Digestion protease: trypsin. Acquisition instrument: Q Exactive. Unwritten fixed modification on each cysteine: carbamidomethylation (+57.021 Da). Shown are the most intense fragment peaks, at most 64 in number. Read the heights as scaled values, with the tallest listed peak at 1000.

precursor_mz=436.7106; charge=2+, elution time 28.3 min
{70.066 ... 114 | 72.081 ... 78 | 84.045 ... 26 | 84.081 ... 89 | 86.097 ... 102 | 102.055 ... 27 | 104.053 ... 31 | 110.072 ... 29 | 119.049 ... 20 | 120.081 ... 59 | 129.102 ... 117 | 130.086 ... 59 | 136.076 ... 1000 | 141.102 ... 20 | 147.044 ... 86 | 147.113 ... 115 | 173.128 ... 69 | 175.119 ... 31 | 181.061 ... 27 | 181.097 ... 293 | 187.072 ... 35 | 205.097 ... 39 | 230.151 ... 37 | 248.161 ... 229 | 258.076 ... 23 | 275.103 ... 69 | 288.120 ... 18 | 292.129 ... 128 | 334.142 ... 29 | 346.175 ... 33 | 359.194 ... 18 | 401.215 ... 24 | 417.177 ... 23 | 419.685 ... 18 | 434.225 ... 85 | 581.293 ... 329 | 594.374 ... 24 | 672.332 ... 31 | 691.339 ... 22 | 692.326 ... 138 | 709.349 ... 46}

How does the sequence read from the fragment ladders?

For the precursor at m/z 436.7106 in charge state 2+, the neutral mass is 871.407 Da.

Here is the y series, read from the C-terminus and starting from water plus a proton (19.018):
y1 147.113: +128.095 = K
y2 248.161: +101.048 = T
y? 434.225: +186.064 = a gap, perhaps W, or A + D, or E + G
y? 581.293: +147.068 = F
y? 709.349: +128.056 = Q
MH+ - last y ion: 163.06 = Y

Partial sequence: YQF{186.064}TK.

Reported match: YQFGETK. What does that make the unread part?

186.064 = GE (calculated 186.064)
Total: 871.408 Da calculated, 871.407 Da from the precursor.

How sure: 99%
Fragment ions: [(136.076, "imm(Y)"), (581.293, "y(5)"), (248.161, "y(2)"), (692.326, "y(6)-NH3"), (292.129, "b(2)"), (129.102, "y(1)-H2O"), (147.113, "y(1)"), (84.081, "imm(K-NH3)"), (434.225, "y(4)"), (275.103, "b(2)-NH3"), (130.086, "y(1)-NH3"), (120.081, "imm(F)"), (709.349, "y(6)"), (205.097, "internal FG"), (230.151, "y(2)-H2O"), (187.072, "internal GE"), (346.175, "y(6)-H2O 2+"), (334.142, "internal FGE"), (102.055, "imm(E)"), (84.045, "imm(E-H2O)"), (691.339, "y(6)-H2O"), (288.120, "internal GET"), (359.194, "y(3)-H2O")]